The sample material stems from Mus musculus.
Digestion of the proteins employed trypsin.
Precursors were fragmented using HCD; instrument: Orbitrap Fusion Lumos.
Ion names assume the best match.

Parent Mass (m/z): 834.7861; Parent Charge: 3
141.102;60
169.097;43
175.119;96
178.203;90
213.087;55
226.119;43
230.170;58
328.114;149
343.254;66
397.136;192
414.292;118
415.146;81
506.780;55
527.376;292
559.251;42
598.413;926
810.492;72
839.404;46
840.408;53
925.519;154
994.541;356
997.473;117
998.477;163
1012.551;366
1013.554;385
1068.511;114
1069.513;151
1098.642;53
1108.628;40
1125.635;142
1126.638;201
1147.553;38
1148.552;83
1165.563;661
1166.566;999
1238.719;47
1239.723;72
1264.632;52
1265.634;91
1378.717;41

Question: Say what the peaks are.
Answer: y1 +R at 175.119 | y6 at 839.404 | y8 +GT at 997.473 | y9 +A at 1068.511 | y10 +P at 1165.563 | y11 +V at 1264.632 | b1 +[TMT6plex]-I at 343.254 | b2 +A at 414.292 | b3 +L at 527.376 | b4 +A at 598.413 | b6 +PD at 810.492 | b7 +D at 925.519 | b8 +S at 1012.551 | b9 +L at 1125.635 | b10 +L at 1238.719 | y10-H2O at 1147.553 | b8-H2O at 994.541 | internal AP-CO at 141.102 | internal AP at 169.097 | internal PD at 213.087 | internal PAG at 226.119 | internal PDD at 328.114 | internal PDDS at 415.146 | whole tag at 230.170 | b8 13C at 1013.554 | y9 13C at 1069.513 | b10 13C at 1239.723

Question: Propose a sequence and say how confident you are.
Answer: [TMT6plex]-IALAPDDSLLVPAGTSYVWER
Est. probability: 99%

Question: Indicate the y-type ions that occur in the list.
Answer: y1, y6, y8, y9, y10 and y11.